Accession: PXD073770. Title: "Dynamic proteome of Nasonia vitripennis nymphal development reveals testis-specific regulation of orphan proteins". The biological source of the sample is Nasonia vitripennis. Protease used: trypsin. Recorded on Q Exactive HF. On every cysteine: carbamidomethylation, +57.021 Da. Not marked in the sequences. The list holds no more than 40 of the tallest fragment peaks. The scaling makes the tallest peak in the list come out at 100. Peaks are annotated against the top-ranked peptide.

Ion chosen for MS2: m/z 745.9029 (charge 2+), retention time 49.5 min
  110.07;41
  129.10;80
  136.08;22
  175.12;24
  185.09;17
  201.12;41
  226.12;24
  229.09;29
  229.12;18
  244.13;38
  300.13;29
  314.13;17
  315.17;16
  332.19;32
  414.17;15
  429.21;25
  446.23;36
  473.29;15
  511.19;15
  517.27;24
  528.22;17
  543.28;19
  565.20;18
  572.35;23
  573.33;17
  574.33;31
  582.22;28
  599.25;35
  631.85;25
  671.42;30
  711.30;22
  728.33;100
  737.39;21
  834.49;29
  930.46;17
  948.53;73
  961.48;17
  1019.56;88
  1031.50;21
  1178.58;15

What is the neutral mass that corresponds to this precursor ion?
Mass (neutral) 1489.791 Da, computed as (m/z − 1.00728) × 2.

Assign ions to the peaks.
* 175.12 = y1
* 473.29 = y4
* 572.35 = y5
* 671.42 = y6
* 834.49 = y7
* 948.53 = y8
* 1019.56 = y9
* 574.33 = y10²⁺
* 631.85 = y11²⁺
* 229.12 = b2
* 543.28 = b5
* 201.12 = a2
* 737.39 = prec-NH3²⁺
* 315.17 = DKA internal
* 429.21 = DKAN internal
* 136.08 = imm. Y

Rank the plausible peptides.
DIDKANYVVQGLR
P(correct): 99%

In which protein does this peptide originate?
Aldehyde dehydrogenase domain-containing protein (A0A7M7Q608), residues 446 to 458.

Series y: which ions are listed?
y1, y4, y5, y6, y7, y8, y9, y10 and y11.

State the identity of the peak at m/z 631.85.
m/z 631.85 is y11²⁺: the last 11 residues (DKANYVVQGLR), charge 2+.

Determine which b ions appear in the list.
b2 and b5.